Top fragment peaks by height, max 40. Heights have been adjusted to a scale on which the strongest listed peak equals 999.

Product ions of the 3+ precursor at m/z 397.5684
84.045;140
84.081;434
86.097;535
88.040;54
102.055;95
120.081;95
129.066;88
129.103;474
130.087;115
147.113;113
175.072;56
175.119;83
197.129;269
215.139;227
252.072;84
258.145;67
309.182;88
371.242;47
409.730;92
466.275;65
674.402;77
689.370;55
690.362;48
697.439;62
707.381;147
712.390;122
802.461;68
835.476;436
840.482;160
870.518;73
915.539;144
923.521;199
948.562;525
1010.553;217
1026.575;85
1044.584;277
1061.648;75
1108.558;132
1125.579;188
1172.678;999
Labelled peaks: imm(L/I) (86.097); y7 (948.562); y1-H2O (129.103); y6 (835.476); imm(K-NH3) (84.081); b8 (1044.584); a2 (215.139); y5 (707.381); imm(E-H2O) (84.045); y1-NH3 (130.087); y1 (147.113); imm(F) (120.081); a1 (102.055); y6-NH3++ (409.730); b8-H2O (1026.575); y8 (1061.648); y2-NH3 (258.145); y7-NH3++ (466.275); y5-H2O (689.370); y5-NH3 (690.362)
Top candidate: EIIKRFEQK
Probability: 0.99
Elemental formula: C54H91N15O15; Error: +1.2 ppm; Bonds covered: 5 of 8; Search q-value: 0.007; Precursor neutral mass: 1189.683 Da; Residues whose order the peaks leave open: R5-Q8

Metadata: Material from Homo sapiens was analysed. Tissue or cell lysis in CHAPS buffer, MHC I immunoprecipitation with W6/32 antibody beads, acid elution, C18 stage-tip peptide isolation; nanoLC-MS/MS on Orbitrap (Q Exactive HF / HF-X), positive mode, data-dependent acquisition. Sample details: extract: MHC class I immunoprecipitated peptides. These are peptides measured without any protease digest.